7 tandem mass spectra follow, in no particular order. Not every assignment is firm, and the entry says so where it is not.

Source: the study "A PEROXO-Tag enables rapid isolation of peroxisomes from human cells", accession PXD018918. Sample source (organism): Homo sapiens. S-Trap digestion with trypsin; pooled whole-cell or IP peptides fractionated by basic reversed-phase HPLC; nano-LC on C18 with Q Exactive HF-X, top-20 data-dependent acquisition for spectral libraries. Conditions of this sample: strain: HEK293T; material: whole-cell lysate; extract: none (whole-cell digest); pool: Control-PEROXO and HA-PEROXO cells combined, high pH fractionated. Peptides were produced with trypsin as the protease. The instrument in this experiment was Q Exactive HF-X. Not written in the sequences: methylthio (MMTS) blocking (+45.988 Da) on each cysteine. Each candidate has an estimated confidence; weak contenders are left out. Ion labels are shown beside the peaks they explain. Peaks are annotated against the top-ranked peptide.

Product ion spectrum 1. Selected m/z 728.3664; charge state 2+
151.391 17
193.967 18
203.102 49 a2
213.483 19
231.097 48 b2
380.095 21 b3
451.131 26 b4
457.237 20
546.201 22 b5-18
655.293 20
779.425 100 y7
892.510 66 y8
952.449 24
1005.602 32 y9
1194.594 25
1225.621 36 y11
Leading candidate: TECALLGFVTDLK (confidence 0.90)

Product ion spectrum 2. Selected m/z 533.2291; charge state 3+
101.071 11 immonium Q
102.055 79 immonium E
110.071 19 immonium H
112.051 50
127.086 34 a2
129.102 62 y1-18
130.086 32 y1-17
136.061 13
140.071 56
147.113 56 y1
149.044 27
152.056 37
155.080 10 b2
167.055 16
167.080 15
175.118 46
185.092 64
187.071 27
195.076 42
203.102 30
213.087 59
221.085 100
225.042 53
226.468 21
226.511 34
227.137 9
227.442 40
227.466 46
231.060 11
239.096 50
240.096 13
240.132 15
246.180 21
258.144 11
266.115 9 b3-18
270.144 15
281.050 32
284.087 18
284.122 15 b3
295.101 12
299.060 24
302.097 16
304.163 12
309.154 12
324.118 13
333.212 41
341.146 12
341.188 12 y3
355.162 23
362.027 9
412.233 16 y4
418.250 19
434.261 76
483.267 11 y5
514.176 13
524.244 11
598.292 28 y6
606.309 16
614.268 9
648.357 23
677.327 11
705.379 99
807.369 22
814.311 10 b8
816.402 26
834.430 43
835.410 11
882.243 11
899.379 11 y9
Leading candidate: GPEQTADDADDAAGHK (confidence 0.90)

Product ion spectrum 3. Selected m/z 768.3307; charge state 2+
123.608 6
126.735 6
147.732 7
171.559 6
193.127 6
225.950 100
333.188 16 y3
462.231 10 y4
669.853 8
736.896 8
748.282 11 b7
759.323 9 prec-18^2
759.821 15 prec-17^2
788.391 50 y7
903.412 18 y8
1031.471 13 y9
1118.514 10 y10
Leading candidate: ENSSSQDPQTEGTR (confidence 0.90)

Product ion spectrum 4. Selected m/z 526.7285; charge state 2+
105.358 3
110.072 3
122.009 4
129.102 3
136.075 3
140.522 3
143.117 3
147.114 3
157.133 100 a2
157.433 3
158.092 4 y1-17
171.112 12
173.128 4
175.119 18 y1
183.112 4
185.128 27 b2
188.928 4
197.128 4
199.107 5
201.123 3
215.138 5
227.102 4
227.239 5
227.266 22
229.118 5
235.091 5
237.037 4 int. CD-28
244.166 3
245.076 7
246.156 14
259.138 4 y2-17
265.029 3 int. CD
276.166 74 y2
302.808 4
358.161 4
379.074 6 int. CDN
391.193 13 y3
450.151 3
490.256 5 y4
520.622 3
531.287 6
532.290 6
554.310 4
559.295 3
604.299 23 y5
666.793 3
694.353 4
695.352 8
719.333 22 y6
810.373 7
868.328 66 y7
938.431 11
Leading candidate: ALCDNVDTR (confidence 0.99)

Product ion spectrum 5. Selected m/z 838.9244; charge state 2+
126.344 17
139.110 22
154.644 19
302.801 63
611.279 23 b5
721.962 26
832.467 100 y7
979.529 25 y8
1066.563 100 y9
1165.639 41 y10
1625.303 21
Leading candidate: YSNFVSFPLYLNGR (confidence 0.90)

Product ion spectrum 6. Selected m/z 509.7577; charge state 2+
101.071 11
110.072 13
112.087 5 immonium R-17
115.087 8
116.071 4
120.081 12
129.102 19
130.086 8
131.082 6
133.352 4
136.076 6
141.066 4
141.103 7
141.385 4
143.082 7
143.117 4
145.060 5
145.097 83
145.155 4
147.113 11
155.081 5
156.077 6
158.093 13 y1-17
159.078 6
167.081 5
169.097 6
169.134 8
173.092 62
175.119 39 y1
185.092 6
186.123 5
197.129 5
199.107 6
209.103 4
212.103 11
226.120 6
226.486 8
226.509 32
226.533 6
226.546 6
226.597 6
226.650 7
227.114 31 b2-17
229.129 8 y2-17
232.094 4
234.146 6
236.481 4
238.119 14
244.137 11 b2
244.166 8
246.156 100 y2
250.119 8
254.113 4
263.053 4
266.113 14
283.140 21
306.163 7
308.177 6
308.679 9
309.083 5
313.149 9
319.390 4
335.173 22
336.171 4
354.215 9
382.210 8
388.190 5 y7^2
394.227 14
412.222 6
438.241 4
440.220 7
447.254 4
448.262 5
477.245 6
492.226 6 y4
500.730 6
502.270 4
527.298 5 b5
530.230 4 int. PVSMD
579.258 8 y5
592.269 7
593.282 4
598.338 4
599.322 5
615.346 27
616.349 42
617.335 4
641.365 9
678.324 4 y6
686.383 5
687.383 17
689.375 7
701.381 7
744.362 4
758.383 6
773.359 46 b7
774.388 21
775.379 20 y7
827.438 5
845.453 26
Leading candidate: SRPVSMDAR (confidence 0.99)

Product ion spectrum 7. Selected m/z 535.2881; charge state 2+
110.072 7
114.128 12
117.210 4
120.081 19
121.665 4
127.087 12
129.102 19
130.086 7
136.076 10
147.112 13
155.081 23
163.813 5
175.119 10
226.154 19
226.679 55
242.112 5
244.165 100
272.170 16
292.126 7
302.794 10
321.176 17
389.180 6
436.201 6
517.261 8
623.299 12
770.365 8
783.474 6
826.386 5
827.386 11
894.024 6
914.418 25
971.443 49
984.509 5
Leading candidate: no confident match